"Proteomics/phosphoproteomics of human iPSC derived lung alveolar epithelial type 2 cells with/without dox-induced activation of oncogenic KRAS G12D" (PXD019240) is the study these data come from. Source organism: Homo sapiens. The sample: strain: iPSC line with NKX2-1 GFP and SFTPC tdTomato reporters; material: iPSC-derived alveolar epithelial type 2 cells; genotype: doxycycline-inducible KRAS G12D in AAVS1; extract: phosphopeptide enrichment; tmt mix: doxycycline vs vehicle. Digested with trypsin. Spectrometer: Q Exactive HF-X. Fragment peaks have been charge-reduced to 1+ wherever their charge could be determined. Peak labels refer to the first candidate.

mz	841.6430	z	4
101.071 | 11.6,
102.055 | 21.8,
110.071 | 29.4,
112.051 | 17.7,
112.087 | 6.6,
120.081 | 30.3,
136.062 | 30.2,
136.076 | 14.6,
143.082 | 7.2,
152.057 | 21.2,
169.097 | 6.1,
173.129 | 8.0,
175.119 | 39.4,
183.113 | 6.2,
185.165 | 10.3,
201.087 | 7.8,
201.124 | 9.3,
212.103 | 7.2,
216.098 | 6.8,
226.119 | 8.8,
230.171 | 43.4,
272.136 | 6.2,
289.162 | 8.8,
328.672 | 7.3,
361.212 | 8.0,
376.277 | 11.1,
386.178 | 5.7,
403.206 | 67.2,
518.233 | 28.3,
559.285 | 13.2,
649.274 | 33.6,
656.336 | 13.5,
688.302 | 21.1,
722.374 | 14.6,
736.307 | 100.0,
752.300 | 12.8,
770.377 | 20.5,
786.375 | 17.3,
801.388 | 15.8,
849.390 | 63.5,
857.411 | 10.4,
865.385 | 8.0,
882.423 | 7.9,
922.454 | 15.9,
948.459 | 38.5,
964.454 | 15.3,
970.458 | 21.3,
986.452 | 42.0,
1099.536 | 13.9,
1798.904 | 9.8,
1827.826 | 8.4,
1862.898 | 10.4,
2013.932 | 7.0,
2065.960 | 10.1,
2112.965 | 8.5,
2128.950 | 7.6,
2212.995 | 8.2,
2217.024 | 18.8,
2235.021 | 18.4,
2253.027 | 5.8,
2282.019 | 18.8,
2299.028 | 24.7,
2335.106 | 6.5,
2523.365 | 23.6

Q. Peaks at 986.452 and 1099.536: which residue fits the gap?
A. Peak-to-peak difference 113.084; matches leucine or isoleucine (L/I), residue mass 113.084.

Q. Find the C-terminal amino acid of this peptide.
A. Arginine, written R.

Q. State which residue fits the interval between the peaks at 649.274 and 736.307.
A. With a residue mass of 87.032, serine (S) matches the gap of 87.033.

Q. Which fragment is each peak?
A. [(101.071, "Q immonium"), (102.055, "E immonium"), (110.071, "H immonium"), (112.087, "R-NH3 immonium"), (120.081, "F immonium"), (173.129, "int(LS-CO)"), (175.119, "y1"), (183.113, "int(LS-H2O)"), (201.087, "int(AE)"), (201.124, "int(LS)"), (216.098, "int(SQ)"), (230.171, "tag ion"), (272.136, "y2-NH3"), (289.162, "y2"), (386.178, "y3-NH3"), (403.206, "y3"), (518.233, "y4"), (649.274, "y5"), (722.374, "b4-CH4SO"), (736.307, "y6"), (786.375, "b4"), (849.390, "y7"), (857.411, "b5"), (922.454, "b6-CH4SO"), (948.459, "y8"), (986.452, "b6"), (1099.536, "b7"), (1827.826, "b13"), (1862.898, "b14-CH4SO"), (2013.932, "b15"), (2128.950, "b16"), (2212.995, "b17-NH3"), (2253.027, "b18-CH4SO"), (2299.028, "b18-H2O")]

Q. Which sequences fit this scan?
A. {"[TMT6plex]-M[Oxidation]FFDAELSQM[Oxidation]QTHVSDTSVVLSMDNNR": "98%"}

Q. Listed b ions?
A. b4, b5, b6, b7, b13, b15 and b16.